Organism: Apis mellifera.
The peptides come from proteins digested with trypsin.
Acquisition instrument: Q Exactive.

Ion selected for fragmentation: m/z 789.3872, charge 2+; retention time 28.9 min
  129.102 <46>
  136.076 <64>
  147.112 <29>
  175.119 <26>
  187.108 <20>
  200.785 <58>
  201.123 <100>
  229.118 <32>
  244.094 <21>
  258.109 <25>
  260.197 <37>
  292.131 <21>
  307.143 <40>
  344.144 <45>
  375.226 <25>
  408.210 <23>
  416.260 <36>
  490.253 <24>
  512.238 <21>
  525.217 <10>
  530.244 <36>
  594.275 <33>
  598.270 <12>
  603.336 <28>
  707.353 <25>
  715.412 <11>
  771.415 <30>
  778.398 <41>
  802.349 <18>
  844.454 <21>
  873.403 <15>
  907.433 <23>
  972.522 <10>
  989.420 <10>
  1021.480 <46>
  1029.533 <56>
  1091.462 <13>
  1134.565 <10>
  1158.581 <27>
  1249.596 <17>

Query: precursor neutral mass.
1576.760 Da, the result of (m/z minus 1.00728) times 2.

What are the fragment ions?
{"y1 +K": 147.112, "y4 +SSS": 408.210, "y6 +AD": 594.275, "y7 +L": 707.353, "y8 +A": 778.398, "y9 +E": 907.433, "y10 +N": 1021.480, "y11 +L": 1134.565, "y12 +D": 1249.596, "b2 +LS": 201.123, "y1-H2O": 129.102}

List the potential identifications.
  LSQDLNEALADSSSK - very high
Likely co-fragmented peptide: GAYEEGQEQLEAVR, charge 2, m/z 789.87; its peaks: y1 175.119, b3 292.131, y6 715.412, y7 844.454, y9 1029.533, y10 1158.581